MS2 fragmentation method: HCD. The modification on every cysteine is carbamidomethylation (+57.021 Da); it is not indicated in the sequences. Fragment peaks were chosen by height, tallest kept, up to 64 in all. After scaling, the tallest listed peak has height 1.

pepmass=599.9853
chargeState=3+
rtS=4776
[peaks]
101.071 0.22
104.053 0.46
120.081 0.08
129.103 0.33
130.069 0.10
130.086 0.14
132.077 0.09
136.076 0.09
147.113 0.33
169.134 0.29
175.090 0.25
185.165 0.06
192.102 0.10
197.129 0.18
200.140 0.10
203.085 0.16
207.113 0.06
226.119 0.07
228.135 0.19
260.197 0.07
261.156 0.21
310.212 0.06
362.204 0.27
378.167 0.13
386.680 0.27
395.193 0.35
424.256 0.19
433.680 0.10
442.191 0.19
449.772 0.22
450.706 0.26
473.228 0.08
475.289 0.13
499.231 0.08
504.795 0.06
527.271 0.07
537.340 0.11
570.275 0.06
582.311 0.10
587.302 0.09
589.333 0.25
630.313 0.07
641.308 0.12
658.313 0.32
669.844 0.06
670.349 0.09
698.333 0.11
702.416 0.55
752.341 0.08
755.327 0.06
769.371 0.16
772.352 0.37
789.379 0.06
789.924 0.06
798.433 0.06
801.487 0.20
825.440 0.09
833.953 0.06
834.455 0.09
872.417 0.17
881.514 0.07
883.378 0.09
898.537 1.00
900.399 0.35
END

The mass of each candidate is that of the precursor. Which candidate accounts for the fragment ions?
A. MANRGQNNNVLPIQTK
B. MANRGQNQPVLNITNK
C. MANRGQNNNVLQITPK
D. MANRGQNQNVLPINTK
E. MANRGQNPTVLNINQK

(B)

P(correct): 0.99
Interpreted peaks:
immonium Q	101.071
immonium M	104.053
y1-H2O	129.103
y1-NH3	130.086
y1	147.113
int(PV-CO)	169.134
a2	175.090
int(PV)	197.129
int(LN-CO)	200.140
b2	203.085
int(QP)	226.119
int(LN)	228.135
y2	261.156
int(PVL)	310.212
y3	362.204
b7-NH3 2+	378.167
b7 2+	386.680
int(PVLN)	424.256
b8-NH3 2+	442.191
y8 2+	449.772
b8 2+	450.706
b4	473.228
y4	475.289
b9 2+	499.231
y9-H2O 2+	504.795
int(PVLNI)	537.340
y5	589.333
a6	630.313
b6	658.313
y6	702.416
b7-NH3	755.327
b7	772.352
y14-NH3 2+	789.924
y14 2+	798.433
y7	801.487
y15-NH3 2+	825.440
y15 2+	833.953
y15 2+ iso1	834.455
y8-NH3	881.514
b8-NH3	883.378
y8	898.537